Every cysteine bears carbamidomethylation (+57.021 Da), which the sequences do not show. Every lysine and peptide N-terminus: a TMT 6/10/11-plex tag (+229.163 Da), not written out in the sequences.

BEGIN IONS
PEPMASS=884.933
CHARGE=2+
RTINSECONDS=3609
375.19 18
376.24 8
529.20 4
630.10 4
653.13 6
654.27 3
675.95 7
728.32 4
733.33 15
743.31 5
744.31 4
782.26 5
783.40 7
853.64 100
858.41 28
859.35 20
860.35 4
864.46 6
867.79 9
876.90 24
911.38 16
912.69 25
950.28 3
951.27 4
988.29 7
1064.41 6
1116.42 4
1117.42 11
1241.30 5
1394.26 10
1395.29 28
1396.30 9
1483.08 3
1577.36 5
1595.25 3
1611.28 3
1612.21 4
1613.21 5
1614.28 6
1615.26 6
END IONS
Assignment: GNQTIDEEYDSIR
Conf.: confident
Other contenders: none
Modifications: only the fixed ones; Monoisotopic mass: 1767.8478 Da; Protein match: Proton myo-inositol cotransporter (Slc2a13, Q3UHK1); Protein positions: 273-285; Species: Mus musculus; Neutral mass: 1767.851 Da
Interpreted peaks: 375.19 = y3, 529.20 = b3, 630.10 = b4, 653.13 = y5, 654.27 = y5+i, 733.33 = y12-18(2+) or y12-17(2+), 743.31 = b5, 782.26 = y6, 858.41 = b6, 859.35 = b6+i, 876.90 = precursor-17(2+), 911.38 = y7, 1116.42 = b8, 1394.26 = b10

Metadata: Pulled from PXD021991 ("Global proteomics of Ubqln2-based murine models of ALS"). The study covers Homo sapiens and Mus musculus. Recorded for this sample: material: hippocampus; tmt channels: Ubqln2 knockout and wild type littermates mixed; method: TMT10-plex SPS-MS3, Orbitrap Fusion; fraction: 4. Enzymatic digestion was performed using trypsin. Precursors were fragmented using CID. Fragments were measured at unit resolution, so match them within 0.5 m/z.